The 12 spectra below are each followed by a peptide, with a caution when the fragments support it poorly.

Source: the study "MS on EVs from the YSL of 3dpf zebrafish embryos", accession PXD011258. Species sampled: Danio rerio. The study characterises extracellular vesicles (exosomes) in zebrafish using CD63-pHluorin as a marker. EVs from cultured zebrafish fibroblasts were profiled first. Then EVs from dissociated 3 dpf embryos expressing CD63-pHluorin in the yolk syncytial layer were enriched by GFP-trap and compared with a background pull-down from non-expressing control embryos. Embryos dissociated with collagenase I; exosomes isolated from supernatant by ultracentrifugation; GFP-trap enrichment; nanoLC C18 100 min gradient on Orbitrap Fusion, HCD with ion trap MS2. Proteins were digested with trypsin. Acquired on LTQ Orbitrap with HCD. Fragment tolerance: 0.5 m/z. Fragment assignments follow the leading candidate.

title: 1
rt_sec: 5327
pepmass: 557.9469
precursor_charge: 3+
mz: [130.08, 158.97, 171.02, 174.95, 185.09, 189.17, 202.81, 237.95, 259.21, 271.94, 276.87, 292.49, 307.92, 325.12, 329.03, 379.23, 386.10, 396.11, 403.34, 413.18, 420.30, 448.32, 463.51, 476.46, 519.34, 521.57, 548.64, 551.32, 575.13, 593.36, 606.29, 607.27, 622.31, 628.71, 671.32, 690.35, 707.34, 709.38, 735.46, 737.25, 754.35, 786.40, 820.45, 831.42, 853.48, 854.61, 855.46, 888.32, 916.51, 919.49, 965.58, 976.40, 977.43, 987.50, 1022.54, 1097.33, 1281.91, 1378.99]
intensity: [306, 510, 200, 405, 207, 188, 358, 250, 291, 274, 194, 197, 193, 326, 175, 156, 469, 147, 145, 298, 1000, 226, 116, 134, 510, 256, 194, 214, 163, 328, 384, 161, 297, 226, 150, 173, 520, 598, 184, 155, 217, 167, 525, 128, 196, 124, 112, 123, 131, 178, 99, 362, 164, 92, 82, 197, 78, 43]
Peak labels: 158.97 -> imm W, 174.95 -> y1 or a2, 185.09 -> b2-H2O, 202.81 -> b2, 420.30 -> y3, 519.34 -> y4, 606.29 -> y5, 607.27 -> y5 isotope, 690.35 -> y6-NH3, 707.34 -> y6, 735.46 -> y13(2+), 820.45 -> y7, 919.49 -> y8, 965.58 -> b9, 976.40 -> y9, 977.43 -> y9 isotope
Candidates, best first:
1. DSGLWHGVLTSVMNR - 0.99
Theoretical neutral mass: 1670.8199 Da | Protein match: Disco-interacting protein 2 homolog B-A (dip2ba, Q6NVJ5) | Organism: Danio rerio

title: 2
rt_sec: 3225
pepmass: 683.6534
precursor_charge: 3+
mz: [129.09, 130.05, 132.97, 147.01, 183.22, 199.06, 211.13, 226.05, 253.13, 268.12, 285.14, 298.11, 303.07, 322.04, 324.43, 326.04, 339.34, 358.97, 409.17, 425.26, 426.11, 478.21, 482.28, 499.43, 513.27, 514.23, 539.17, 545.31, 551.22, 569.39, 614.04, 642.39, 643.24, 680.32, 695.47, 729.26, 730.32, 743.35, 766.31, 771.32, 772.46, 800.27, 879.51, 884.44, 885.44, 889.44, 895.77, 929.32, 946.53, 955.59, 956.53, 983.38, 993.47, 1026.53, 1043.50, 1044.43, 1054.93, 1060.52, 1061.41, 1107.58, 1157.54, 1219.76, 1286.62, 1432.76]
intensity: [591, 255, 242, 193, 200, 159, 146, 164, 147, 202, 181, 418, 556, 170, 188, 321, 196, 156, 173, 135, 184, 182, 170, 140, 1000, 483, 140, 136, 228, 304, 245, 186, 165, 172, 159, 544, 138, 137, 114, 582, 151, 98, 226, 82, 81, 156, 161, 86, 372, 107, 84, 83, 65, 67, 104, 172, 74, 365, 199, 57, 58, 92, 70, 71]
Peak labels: nothing assigned
Candidates, best first: no peptide assigned

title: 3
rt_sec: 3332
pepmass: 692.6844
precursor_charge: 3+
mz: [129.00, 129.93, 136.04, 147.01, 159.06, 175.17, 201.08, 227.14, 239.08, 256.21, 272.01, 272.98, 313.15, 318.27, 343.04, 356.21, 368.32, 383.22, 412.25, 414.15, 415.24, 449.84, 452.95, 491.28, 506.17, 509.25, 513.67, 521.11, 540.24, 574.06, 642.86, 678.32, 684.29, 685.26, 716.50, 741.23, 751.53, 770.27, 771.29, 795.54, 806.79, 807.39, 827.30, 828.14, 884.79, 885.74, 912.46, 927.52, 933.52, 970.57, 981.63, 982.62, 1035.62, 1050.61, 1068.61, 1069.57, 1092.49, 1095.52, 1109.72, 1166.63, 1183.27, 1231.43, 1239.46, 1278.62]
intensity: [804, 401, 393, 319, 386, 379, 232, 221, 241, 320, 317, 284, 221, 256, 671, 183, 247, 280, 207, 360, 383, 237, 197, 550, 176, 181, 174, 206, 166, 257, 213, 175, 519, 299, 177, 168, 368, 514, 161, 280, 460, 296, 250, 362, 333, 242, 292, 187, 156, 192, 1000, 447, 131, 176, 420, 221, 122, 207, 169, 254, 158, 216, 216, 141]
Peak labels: 159.06 -> imm W, 175.17 -> y1, 343.04 -> b5(2+), 414.15 -> b3, 491.28 -> y10(2+), 770.27 -> y7, 771.29 -> y7 isotope, 795.54 -> b15(2+), 827.30 -> y8, 981.63 -> y18(2+) or y10, 1092.49 -> y11-NH3, 1095.52 -> b9, 1109.72 -> y11, 1166.63 -> y12
Candidates, best first:
1. NWLRDPQGQPGGPGEQAIR - 0.98
Theoretical neutral mass: 2075.0297 Da | Protein match: Vinculin (vclb, A0A0S2I7K2) | Organism: Danio rerio

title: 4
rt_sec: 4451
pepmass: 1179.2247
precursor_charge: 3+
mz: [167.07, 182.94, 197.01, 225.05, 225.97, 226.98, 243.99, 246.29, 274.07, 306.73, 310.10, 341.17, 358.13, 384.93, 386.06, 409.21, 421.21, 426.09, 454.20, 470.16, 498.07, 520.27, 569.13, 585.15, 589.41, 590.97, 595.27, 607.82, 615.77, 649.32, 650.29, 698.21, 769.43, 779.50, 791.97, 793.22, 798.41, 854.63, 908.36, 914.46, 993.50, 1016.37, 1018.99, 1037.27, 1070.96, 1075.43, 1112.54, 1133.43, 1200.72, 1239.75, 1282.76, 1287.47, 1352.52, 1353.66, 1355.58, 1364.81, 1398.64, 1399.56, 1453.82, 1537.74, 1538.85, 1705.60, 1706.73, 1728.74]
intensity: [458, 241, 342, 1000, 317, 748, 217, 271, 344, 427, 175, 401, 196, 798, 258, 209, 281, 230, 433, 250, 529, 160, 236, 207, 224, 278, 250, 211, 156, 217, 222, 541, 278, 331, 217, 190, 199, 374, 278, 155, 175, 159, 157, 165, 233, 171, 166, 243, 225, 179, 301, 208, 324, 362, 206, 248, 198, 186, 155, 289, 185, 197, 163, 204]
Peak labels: nothing assigned
Candidates, best first: unassigned

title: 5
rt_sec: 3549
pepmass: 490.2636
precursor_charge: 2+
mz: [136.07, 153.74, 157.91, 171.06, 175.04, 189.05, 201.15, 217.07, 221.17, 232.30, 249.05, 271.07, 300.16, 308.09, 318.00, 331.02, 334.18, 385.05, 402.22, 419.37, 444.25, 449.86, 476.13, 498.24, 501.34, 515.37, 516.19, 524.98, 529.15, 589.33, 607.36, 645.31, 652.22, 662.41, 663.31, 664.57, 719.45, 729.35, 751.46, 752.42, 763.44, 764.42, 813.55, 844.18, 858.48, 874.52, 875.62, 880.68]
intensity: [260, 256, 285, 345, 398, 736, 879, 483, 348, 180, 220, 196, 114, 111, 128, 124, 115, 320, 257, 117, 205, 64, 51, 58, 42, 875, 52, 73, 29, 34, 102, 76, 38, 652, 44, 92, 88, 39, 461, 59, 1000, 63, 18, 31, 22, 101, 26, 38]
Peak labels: 175.04 -> y1, 189.05 -> a2, 217.07 -> b2, 271.07 -> y2-NH3, 300.16 -> b3-H2O, 318.00 -> b3, 402.22 -> y3, 498.24 -> y4-NH3, 515.37 -> y4, 516.19 -> y4 isotope, 645.31 -> y5-NH3, 662.41 -> y5, 663.31 -> y5 isotope, 763.44 -> y6, 764.42 -> y6 isotope, 874.52 -> y7-H2O, 875.62 -> y7-H2O isotope
Candidates, best first:
1. SETFINLR - 0.85
2. something unlisted - 0.15
Theoretical neutral mass: 978.5134 Da

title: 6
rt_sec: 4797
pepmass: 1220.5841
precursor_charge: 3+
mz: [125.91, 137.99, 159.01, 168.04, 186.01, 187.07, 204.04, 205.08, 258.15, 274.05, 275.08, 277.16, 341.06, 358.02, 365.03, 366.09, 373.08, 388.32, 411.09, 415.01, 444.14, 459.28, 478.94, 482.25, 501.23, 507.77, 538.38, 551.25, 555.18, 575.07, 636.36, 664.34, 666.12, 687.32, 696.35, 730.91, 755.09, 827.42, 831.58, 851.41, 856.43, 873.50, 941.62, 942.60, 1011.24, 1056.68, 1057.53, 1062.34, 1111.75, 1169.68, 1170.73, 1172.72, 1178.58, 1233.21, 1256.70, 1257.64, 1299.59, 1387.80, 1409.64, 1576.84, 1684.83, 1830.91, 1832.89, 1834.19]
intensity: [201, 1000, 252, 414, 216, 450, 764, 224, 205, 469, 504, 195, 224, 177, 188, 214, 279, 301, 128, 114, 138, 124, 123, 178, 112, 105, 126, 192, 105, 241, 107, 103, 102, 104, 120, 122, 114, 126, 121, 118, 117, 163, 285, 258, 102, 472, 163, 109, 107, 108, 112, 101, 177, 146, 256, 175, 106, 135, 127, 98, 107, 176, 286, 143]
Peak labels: nothing assigned
Candidates, best first: not identified

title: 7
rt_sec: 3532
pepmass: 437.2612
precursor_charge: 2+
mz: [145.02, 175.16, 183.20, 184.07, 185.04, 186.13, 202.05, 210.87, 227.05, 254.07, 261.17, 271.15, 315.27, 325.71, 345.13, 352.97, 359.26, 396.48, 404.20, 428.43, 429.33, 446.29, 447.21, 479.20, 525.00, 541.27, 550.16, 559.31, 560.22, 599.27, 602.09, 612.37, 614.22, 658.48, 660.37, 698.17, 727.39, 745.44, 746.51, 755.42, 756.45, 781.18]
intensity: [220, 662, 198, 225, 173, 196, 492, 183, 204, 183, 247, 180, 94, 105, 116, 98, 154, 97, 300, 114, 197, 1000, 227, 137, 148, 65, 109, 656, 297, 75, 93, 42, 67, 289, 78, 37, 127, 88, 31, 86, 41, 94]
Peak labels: 175.16 -> y1, 271.15 -> y2-NH3 or y5-H2O(2+), 315.27 -> b3, 359.26 -> y3, 428.43 -> precursor-H2O(2+), 446.29 -> y4, 447.21 -> y4 isotope, 541.27 -> y5-H2O, 559.31 -> y5, 560.22 -> y5 isotope, 658.48 -> y6, 745.44 -> y7, 746.51 -> y7 isotope
Candidates, best first:
1. QSVLSAIR - 0.95
Theoretical neutral mass: 872.5080 Da | Protein match: Uncharacterized protein col6a3 isoform X1 (col6a3, A0AC58GGD6) | Organism: Danio rerio

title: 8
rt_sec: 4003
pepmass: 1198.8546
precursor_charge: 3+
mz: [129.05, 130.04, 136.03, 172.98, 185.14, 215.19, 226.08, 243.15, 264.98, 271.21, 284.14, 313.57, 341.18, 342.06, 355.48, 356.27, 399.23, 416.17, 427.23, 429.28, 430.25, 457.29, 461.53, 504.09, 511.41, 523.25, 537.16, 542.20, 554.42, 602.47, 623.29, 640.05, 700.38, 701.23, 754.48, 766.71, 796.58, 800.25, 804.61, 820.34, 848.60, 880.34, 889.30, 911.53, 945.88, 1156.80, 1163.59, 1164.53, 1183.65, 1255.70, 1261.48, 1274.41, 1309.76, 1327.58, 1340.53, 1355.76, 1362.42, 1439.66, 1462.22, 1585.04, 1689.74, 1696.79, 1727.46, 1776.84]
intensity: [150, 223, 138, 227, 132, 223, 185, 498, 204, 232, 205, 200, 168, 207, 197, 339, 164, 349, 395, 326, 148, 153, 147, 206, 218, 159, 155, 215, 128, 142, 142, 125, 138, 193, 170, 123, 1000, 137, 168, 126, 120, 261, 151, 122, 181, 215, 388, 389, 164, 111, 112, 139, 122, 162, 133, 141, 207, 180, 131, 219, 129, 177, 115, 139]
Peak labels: 129.05 -> y1-H2O, 215.19 -> a2, 243.15 -> b2, 341.18 -> y3-H2O or y7-H2O(2+), 356.27 -> b3, 416.17 -> y4, 427.23 -> b4, 457.29 -> b8(2+), 602.47 -> y6, 796.58 -> y8, 1183.65 -> y11, 1261.48 -> y23(2+) or a11, 1439.66 -> b25-H2O(2+), 1585.04 -> y28(2+), 1689.74 -> y15, 1776.84 -> y16
Candidates, best first:
1. LELAVEEEC(cam)ESGSFTHSGEC(cam)C(cam)VQC(cam)PPGEGVIK - 0.90
Theoretical neutral mass: 3593.5419 Da | Protein match: Nerve growth factor receptor a (TNFR superfamily, member 16) (ngfra, E7FGW0) | Organism: Danio rerio

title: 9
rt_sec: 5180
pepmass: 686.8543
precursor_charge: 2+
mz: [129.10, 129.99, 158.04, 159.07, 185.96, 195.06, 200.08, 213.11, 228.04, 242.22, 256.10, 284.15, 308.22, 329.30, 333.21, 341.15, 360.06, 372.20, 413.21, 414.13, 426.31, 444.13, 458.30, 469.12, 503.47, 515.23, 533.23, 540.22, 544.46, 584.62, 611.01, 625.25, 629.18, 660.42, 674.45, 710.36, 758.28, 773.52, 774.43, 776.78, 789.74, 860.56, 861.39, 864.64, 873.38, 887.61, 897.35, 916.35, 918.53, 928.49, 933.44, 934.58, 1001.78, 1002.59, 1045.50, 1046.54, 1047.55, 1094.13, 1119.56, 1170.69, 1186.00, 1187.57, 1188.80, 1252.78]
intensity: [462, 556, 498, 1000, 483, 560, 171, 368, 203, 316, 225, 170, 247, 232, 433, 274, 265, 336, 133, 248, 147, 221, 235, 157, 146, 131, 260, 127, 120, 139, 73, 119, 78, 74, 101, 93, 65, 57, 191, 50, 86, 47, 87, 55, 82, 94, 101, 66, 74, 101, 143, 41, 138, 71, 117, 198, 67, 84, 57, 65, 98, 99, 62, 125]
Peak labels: 129.10 -> y1-H2O, 158.04 -> a2, 159.07 -> imm W, 185.96 -> b2, 333.21 -> y2, 372.20 -> b3, 458.30 -> a4, 469.12 -> b4-NH3, 515.23 -> y4-H2O, 533.23 -> y4, 774.43 -> y6, 887.61 -> y7, 1170.69 -> y9-NH3, 1187.57 -> y9
Candidates, best first:
1. NAWNIIQAEWK - 0.85
2. something unlisted - 0.15
Theoretical neutral mass: 1371.6935 Da | Protein match: Tetraspanin-9 isoform X1 (tspan9a, A0AC58HVM0) | Organism: Danio rerio

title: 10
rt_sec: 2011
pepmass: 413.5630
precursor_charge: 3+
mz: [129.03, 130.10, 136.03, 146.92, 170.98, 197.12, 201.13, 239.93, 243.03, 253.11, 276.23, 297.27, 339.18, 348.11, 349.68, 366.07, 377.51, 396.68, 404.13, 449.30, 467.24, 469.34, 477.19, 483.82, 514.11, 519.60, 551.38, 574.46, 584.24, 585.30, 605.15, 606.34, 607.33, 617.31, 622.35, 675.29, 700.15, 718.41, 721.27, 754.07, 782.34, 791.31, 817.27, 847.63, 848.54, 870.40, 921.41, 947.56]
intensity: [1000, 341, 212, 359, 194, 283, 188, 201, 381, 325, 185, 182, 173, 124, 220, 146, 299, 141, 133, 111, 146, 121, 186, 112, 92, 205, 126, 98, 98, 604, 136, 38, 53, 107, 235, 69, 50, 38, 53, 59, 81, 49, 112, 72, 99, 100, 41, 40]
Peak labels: 129.03 -> y1-H2O or b2(2+), 146.92 -> y1, 243.03 -> b4(2+), 253.11 -> y4(2+), 276.23 -> y2, 467.24 -> b4-H2O, 617.31 -> y5, 622.35 -> b5, 718.41 -> b6-NH3
Candidates, best first:
1. KQIDHLEVEK - 0.75
2. something unlisted - 0.25

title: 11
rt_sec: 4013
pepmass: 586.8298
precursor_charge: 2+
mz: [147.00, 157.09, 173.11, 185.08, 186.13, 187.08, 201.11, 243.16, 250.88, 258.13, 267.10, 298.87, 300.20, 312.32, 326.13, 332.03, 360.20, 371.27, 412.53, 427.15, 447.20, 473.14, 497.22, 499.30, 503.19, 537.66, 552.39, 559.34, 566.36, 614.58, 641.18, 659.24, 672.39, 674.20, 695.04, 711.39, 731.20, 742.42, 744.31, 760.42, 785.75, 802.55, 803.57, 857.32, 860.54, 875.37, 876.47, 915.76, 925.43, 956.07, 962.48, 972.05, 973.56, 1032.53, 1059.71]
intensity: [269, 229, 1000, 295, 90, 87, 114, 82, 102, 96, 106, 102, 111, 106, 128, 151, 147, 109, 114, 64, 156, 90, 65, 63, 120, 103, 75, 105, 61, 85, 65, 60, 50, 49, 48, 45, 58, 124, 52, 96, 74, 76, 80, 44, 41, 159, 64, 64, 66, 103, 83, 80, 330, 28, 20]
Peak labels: 147.00 -> y1, 173.11 -> a2, 201.11 -> b2, 258.13 -> b3, 371.27 -> b4, 499.30 -> b5, 559.34 -> y5, 802.55 -> y7
Candidates, best first:
1. SLGLQDAEIVK - 0.80
2. something unlisted - 0.20

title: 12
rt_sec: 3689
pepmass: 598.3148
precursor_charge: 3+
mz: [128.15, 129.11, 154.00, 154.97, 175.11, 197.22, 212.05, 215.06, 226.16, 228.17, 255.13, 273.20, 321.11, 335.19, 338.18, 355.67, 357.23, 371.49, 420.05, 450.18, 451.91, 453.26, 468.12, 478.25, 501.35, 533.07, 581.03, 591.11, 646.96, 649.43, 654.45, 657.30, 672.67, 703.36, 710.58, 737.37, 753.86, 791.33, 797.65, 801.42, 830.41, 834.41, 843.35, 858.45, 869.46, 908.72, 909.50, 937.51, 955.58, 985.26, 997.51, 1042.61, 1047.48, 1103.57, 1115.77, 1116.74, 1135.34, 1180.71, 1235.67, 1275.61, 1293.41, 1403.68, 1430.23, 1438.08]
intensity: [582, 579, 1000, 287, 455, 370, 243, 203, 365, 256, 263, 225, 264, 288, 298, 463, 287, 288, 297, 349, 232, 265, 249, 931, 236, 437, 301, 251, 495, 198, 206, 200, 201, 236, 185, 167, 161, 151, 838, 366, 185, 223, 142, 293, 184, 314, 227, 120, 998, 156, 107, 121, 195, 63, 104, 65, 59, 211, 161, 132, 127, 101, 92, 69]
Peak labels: 175.11 -> y1, 355.67 -> y8(3+) or y5(2+), 450.18 -> y3, 501.35 -> b5, 533.07 -> y8(2+), 591.11 -> b11(2+), 646.96 -> y10(2+), 672.67 -> b12(2+), 703.36 -> y11(2+), 710.58 -> y5, 737.37 -> b13-NH3(2+) or b13-H2O(2+), 753.86 -> y12(2+), 797.65 -> y13(2+), 908.72 -> y7, 1180.71 -> b11, 1275.61 -> y10-NH3
Candidates, best first:
1. QASTLIDRPTPYFQR - 0.95
Theoretical neutral mass: 1791.9268 Da | Protein match: Band 4.1-like protein 2 isoform X1 (wu:fi46h04, A0AC58I782) | Organism: Danio rerio